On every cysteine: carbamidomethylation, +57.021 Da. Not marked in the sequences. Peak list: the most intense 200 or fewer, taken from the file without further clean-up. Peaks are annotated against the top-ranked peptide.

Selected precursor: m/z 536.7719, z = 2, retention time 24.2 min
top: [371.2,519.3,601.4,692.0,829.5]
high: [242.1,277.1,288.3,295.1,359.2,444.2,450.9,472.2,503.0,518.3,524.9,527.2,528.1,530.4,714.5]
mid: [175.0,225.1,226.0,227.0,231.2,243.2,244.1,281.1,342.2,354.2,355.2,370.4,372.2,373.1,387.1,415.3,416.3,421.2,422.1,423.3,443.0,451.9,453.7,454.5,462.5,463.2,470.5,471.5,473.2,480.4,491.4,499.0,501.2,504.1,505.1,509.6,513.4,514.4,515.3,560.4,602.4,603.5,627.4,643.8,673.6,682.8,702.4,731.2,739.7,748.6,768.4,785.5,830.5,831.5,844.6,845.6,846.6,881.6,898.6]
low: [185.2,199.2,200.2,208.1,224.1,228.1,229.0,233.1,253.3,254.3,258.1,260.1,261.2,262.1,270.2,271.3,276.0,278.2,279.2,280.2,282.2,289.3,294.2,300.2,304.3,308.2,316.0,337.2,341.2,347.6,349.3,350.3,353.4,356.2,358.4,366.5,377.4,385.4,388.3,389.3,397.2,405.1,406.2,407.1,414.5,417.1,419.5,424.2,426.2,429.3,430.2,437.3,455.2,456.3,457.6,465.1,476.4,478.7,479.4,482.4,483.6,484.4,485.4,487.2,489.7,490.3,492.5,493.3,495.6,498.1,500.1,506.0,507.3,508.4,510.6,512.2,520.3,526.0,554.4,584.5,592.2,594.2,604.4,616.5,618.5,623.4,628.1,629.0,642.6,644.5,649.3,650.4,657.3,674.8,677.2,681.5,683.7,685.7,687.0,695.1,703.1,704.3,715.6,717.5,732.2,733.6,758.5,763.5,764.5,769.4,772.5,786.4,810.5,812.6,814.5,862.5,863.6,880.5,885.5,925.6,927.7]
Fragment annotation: 244.1 b2 | 288.3 y2 | 342.2 b3-NH3 | 359.2 b3 | 416.3 y3 | 417.1 y3 13C | 444.2 a4 | 455.2 b4-NH3 | 472.2 b4 | 473.2 b4 13C | 528.1 parent-H2O 2+ | 530.4 y4 | 601.4 y5 | 602.4 y5 13C | 657.3 b6 | 714.5 y6 | 715.6 y6 13C | 768.4 b7-NH3 | 769.4 b7-NH3 13C | 785.5 b7 | 786.4 b7 13C | 829.5 y7 | 830.5 y7 13C | 898.6 b8
Hits:
1. DQDIANQIR (confidence 99%)
PTMs: none
Elemental formula: C43H73N15O17
Monoisotopic mass: 1071.5309 Da
Backbone bonds with an ion: 7 of 8
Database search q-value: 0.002
From protein: Protein YukE (yukE, C0SP85)
Organism: Bacillus subtilis
Precursor neutral mass: 1071.529 Da
Termini: one end was not made by the enzyme

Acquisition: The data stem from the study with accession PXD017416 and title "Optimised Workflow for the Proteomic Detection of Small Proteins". The sample is from Bacillus subtilis subsp. subtilis str. 168. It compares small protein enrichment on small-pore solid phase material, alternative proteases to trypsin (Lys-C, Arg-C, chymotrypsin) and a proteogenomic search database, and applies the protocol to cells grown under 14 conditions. Recorded for this sample: strain: 168 trp+; material: cells (intracellular proteins); extract: Lys-C digest; method: LTQ Orbitrap Elite, CID. Cleavage enzyme: trypsin. Note that fragmentation was by CID. Fragment tolerance: 0.5 m/z.